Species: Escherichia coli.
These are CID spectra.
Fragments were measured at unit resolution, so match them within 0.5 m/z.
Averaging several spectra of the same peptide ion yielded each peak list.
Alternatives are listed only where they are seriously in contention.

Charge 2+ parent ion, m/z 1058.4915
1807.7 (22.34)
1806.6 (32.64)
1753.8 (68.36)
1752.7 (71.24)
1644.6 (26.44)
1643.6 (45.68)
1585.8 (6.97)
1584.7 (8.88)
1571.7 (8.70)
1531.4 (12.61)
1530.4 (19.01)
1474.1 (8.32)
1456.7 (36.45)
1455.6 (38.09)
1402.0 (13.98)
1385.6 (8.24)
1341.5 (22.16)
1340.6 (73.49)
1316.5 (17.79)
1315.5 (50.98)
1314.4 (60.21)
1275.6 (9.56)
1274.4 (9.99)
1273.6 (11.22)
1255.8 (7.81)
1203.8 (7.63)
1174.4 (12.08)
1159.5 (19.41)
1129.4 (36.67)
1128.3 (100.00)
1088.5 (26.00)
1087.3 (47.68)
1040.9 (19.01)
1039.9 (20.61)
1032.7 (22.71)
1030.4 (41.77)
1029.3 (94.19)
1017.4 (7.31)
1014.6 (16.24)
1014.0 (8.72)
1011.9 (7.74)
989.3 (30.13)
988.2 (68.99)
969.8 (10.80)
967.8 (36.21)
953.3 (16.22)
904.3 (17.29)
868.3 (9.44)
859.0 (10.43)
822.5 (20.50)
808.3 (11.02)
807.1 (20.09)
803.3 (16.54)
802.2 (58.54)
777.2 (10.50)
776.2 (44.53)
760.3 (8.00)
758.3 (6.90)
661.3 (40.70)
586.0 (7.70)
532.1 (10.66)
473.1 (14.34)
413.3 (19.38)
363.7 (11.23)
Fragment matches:
473.1  y3+
586.0  y4+
802.2  y6+
988.2  y8+
1087.3  y9+
1340.6  y12+
1455.6  y13+
1584.7  y14+
1752.7  y16+
532.1  b5+
661.3  b6+
776.2  b7+
1029.3  b10+
1128.3  b11+
1314.4  b13+
1530.4  b15+
1643.6  b16+
1806.6  b17+
758.3  b7-H2O+
777.2  b7+ iso1
803.3  y6+ iso1
989.3  y8+ iso1
1030.4  b10+ iso1
1088.5  y9+ iso1
1129.4  b11+ iso1
1315.5  b13+ iso1
1341.5  y12+ iso1
1456.7  y13+ iso1
1531.4  b15+ iso1
1585.8  y14+ iso1
1644.6  b16+ iso1
1753.8  y16+ iso1
1807.7  b17+ iso1
Candidates, best first:
* EYAPAEDPGVVSVSEIYQY (99%)
Mods: none; Molecular formula: C96H138N20O34; Cleavages seen: 10 of 18; Residues the ladder does not order: E1-A3, P4-A5, P8-V10, S12-V13, S14-E15, Q18-Y19